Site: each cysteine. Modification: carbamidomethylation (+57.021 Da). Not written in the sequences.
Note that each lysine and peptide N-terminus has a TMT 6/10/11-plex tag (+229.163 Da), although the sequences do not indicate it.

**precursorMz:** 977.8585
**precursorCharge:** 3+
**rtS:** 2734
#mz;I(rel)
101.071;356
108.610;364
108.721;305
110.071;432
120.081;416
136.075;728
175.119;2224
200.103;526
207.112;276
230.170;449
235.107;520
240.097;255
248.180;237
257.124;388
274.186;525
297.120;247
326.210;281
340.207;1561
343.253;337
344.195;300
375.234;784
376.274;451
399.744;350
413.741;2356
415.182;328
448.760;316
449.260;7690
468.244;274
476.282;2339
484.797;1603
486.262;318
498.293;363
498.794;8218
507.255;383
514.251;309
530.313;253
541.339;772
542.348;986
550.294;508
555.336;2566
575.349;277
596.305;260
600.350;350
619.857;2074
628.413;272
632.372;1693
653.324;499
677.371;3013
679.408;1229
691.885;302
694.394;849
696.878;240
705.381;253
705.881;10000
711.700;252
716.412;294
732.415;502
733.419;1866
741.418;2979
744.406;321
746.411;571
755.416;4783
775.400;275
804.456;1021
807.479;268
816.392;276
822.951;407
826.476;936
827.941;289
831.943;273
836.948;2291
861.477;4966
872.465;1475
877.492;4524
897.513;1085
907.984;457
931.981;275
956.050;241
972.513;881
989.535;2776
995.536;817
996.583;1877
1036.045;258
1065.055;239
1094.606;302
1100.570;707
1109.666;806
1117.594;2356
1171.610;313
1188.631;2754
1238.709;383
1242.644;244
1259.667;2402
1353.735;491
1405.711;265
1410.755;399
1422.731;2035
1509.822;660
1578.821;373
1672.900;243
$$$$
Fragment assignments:
ion	m/z
y1 +R	175.12
y2 +V	274.19
y3 +T	375.23
y4 +T	476.28
y5 +V	575.35
y6 +G	632.37
y7 +T	733.42
y8 +A	804.46
y9 +G	861.48
y10 +Q	989.54
y11 +Q	1117.59
y12 +A	1188.63
y13 +A	1259.67
y14 +Y	1422.73
y16 +GV	1578.82
b1 +L	343.25
b3 +AQ	542.35
b4 +H	679.41
b4++	340.21
b5 +F	826.48
b5++	413.74
b6 +A	897.51
b6++	449.26
b7 +V	996.58
b7++	498.79
b8 +I	1109.67
b8++	555.34
b9 +E	1238.71
b9++	619.86
b10 +D	1353.74
b10++	677.37
b11 +G	1410.76
b11++	705.88
b12 +V	1509.82
b12++	755.42
b13 +Y	1672.90
b13++	836.95
b14++ +A	872.47
b15++ +A	907.98
b17++ +QQ	1036.05
y10-NH3	972.51
y10-H2O++	486.26
y11-NH3	1100.57
y11-H2O++	550.29
y12-NH3	1171.61
y13-NH3	1242.64
y14-NH3	1405.71
b11-H2O++	696.88
b12-H2O++	746.41
b13-H2O++	827.94
internal AQ	200.10
internal YA-CO	207.11
internal YA	235.11
internal QQ	257.12
internal IEDG	415.18
Imm-Q	101.07
Imm-H	110.07
Imm-F	120.08
Imm-Y	136.08
tag ion	230.17
Top candidate: LAQHFAVIEDGVYAAQQGATGVTTVR, 0.99
PTMs: only the fixed ones; Monoisotopic mass: 2930.5453 Da; Error: +2.9 ppm; Explained intensity: 81%; Backbone bonds with an ion: 24 of 25; Measured neutral mass: 2930.554 Da; Order not shown by the fragments: A2-Q3

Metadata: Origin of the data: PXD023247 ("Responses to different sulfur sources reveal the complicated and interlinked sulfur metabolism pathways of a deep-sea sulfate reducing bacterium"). Taxon: Oceanidesulfovibrio marinus. Sample details: run type: fraction series; strain: CS1; material: cells. Proteins were digested with trypsin. Fragmentation was carried out by HCD, with Q Exactive Plus as the instrument.